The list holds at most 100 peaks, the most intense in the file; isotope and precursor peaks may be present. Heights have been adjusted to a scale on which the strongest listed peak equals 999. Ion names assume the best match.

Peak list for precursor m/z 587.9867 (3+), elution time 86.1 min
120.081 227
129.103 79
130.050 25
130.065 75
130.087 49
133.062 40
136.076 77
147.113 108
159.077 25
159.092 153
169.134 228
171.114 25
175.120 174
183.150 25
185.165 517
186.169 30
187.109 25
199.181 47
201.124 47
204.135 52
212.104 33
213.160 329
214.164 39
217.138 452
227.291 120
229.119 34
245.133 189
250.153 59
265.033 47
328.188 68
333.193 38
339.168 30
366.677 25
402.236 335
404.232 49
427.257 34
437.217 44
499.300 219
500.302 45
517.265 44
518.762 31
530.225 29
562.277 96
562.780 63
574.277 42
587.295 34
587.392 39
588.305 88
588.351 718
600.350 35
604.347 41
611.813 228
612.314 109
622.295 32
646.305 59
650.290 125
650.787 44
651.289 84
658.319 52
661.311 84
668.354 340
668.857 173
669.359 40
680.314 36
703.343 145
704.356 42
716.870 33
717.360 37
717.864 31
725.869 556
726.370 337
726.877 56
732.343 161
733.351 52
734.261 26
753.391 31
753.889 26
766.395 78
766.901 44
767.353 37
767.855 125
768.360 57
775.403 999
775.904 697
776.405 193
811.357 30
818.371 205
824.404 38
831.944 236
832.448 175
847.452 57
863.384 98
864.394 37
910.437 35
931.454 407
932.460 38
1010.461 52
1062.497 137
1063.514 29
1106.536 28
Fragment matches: no ion series assigned
Ranking: not identified
Precursor neutral mass: 1760.938 Da

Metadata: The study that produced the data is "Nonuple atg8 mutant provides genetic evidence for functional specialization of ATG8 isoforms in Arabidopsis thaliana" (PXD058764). The biological source of the sample is Arabidopsis thaliana. Experimental condition: strain: Col-0; material: seedlings, 7-day-old; extract: streptavidin pull-down of biotinylated proteins, on-bead trypsin digest. Proteins were cut into peptides with trypsin. Spectra were recorded on Orbitrap Exploris 480 using HCD fragmentation.